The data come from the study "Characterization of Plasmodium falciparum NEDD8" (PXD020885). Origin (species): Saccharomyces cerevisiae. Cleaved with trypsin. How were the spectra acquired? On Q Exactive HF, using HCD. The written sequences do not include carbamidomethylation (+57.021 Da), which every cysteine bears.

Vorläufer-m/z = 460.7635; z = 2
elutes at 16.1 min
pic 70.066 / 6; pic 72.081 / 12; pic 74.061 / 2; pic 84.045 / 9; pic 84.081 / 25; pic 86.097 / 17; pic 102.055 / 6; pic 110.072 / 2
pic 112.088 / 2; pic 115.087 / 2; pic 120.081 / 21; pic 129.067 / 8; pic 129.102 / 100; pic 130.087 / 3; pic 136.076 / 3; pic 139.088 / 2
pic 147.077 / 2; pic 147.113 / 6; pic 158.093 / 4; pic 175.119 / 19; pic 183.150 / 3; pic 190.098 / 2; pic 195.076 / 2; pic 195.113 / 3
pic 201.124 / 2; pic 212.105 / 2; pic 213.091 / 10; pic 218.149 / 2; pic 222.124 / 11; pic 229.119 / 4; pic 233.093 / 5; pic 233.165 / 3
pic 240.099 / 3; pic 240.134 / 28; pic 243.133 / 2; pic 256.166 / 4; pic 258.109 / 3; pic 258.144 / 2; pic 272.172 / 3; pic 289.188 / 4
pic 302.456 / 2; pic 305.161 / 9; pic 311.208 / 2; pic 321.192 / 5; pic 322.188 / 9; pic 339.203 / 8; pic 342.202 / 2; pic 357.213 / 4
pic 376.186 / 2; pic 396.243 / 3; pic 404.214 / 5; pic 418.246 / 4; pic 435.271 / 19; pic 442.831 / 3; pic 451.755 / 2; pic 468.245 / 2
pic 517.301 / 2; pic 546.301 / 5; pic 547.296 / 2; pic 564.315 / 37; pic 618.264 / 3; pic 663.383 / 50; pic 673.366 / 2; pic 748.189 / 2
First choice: EKVELFR, firm, 99%
Chemical formula: C42H69N11O12
Ion assignments:
pic 70.066 / 6 <n/a>; pic 72.081 / 12 <imm V>; pic 74.061 / 2 <n/a>; pic 84.045 / 9 <imm E-18>; pic 84.081 / 25 <imm K-17>; pic 86.097 / 17 <imm L/I>; pic 102.055 / 6 <a1>; pic 110.072 / 2 <n/a>
pic 112.088 / 2 <imm R-17>; pic 115.087 / 2 <n/a>; pic 120.081 / 21 <imm F>; pic 129.067 / 8 <n/a>; pic 129.102 / 100 <n/a>; pic 130.087 / 3 <n/a>; pic 136.076 / 3 <n/a>; pic 139.088 / 2 <n/a>
pic 147.077 / 2 <n/a>; pic 147.113 / 6 <n/a>; pic 158.093 / 4 <y1-17>; pic 175.119 / 19 <y1>; pic 183.150 / 3 <n/a>; pic 190.098 / 2 <n/a>; pic 195.076 / 2 <n/a>; pic 195.113 / 3 <n/a>
pic 201.124 / 2 <internal-VE-28>; pic 212.105 / 2 <n/a>; pic 213.091 / 10 <n/a>; pic 218.149 / 2 <n/a>; pic 222.124 / 11 <n/a>; pic 229.119 / 4 <internal-VE>; pic 233.093 / 5 <n/a>; pic 233.165 / 3 <n/a>
pic 240.099 / 3 <n/a>; pic 240.134 / 28 <b2-18>; pic 243.133 / 2 <internal-EL>; pic 256.166 / 4 <n/a>; pic 258.109 / 3 <n/a>; pic 258.144 / 2 <b2>; pic 272.172 / 3 <n/a>; pic 289.188 / 4 <n/a>
pic 302.456 / 2 <n/a>; pic 305.161 / 9 <y2-17>; pic 311.208 / 2 <n/a>; pic 321.192 / 5 <n/a>; pic 322.188 / 9 <y2>; pic 339.203 / 8 <b3-18>; pic 342.202 / 2 <internal-VEL>; pic 357.213 / 4 <b3>
pic 376.186 / 2 <n/a>; pic 396.243 / 3 <y6(2+)>; pic 404.214 / 5 <n/a>; pic 418.246 / 4 <y3-17>; pic 435.271 / 19 <y3>; pic 442.831 / 3 <n/a>; pic 451.755 / 2 <parent-18(2+)>; pic 468.245 / 2 <b4-18>
pic 517.301 / 2 <n/a>; pic 546.301 / 5 <y4-18>; pic 547.296 / 2 <n/a>; pic 564.315 / 37 <y4>; pic 618.264 / 3 <n/a>; pic 663.383 / 50 <y5>; pic 673.366 / 2 <n/a>; pic 748.189 / 2 <n/a>